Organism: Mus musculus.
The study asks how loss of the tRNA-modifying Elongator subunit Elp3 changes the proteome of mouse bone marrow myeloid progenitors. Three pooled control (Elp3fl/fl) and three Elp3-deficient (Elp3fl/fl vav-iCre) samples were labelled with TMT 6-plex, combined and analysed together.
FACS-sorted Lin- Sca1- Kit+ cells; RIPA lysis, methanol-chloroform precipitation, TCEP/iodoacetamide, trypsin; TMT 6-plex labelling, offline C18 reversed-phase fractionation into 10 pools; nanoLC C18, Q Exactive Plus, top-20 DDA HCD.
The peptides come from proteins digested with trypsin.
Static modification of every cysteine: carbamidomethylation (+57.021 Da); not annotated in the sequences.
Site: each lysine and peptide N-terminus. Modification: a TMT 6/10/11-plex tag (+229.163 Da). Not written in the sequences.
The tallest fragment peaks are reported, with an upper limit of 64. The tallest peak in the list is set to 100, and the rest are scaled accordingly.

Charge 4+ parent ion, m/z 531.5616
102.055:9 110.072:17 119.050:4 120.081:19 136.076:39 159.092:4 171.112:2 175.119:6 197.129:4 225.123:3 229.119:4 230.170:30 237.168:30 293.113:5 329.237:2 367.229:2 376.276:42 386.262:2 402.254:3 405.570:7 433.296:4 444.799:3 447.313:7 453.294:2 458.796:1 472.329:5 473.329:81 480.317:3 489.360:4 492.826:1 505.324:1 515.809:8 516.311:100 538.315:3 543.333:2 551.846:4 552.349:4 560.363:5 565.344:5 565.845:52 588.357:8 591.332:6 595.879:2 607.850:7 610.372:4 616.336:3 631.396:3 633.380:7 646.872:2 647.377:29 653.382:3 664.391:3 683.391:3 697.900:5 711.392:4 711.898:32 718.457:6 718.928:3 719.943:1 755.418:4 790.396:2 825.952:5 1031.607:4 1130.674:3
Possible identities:
#1 KESLDVYELDPK, 99%
Modified residues: only the fixed ones
Calculated monoisotopic mass: 2122.2130 Da
Precursor mass error: +2.0 ppm
Explained intensity: 70%
Bonds covered: 9 of 11
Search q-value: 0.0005
Source protein: Acid ceramidase (Asah1, Q9WV54)
Species: Mus musculus
Residues the ladder does not order: K1-S3
Peak labels:
516.311	b5 2+
473.329	y2
565.845	b6 2+
376.276	y1
136.076	immonium Y
711.898	b8 2+
230.170	intact tag
237.168	y2 2+
647.377	b7 2+
102.055	immonium E
588.357	y3
825.952	b10 2+
293.113	int YE
229.119	int LD
1031.607	b5
1130.674	b6
402.254	b3 2+
458.796	b4 2+